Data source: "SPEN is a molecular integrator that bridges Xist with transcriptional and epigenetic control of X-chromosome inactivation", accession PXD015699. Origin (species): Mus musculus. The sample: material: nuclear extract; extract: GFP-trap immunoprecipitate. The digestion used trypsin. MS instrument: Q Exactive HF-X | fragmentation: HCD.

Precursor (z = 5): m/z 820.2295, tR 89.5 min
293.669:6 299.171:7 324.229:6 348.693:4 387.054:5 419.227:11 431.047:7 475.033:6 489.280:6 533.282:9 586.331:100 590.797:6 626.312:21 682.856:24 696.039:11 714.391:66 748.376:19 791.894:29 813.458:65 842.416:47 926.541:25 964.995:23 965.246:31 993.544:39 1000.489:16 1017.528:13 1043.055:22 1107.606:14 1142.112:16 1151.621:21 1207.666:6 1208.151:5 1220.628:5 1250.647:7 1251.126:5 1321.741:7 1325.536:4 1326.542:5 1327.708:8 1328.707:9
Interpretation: LQGLPPDRGIIRPGSLDAEIDSLTSMLADLDGGRSHAPR - strong, 90%
PTMs: none
Formula: C174H290N54O58S
Theoretical neutral mass: 4096.1124 Da
Matched intensity: 36%
Backbone bonds with an ion: 12 of 38
Taxon: Mus musculus
Precursor neutral mass: 4096.111 Da
Residues the ladder does not order: L1-G3, L4-I10, I11-E19, I20-D21, S22-L23, L30-D31, G32-R39
Peak labels: {"y8(2+)": 419.227, "y10(2+)": 533.282, "y11(2+)": 590.797, "y12(2+)": 626.312, "y13(2+)": 682.856, "y14(2+)": 748.376, "y15(2+)": 791.894, "y16(2+)": 842.416, "y29(3+)": 1017.528, "b3": 299.171, "b19(2+)": 993.544, "b21(2+)": 1107.606, "b23(2+)": 1207.666, "b22-H2O(2+)": 1142.112}